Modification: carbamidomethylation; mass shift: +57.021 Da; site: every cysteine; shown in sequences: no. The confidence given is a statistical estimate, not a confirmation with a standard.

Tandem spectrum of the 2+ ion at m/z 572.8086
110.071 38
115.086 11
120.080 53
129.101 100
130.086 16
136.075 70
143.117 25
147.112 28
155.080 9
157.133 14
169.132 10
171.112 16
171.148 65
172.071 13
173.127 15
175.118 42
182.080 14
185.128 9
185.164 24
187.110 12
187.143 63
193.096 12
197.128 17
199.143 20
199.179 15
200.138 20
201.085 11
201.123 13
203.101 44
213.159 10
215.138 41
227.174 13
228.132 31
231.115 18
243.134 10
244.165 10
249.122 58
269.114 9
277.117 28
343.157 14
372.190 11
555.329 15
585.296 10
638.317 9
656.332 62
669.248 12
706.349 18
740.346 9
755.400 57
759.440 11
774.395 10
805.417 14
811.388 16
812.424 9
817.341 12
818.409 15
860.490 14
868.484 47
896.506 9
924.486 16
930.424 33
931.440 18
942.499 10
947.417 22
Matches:
#1 EFLVARPEPS [90%]
PTMs: none | Molecular formula: C52H81N13O16 | Matched intensity: 27% | Bond coverage: 5 of 9 | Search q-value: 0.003 | Termini: one end was not made by the enzyme | Residues the ladder does not order: E1-F2, R6-E8, P9-S10
Peak labels: y6 (656.332) | a2 (249.122) | y7 (755.400) | imm(F) (120.080) | y8 (868.484) | y2 (203.101) | b2 (277.117) | b8-H2O (924.486) | b3-H2O (372.190) | b8 (942.499) | y5 (585.296) | y6-H2O (638.317)

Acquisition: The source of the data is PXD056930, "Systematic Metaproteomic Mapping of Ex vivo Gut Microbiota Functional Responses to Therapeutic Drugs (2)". The sample: organism: human gut metagenome; material: feces (ex vivo cultured gut microbiota). Proteolysis: trypsin. Fragmentation: HCD; instrument: Orbitrap Exploris 480.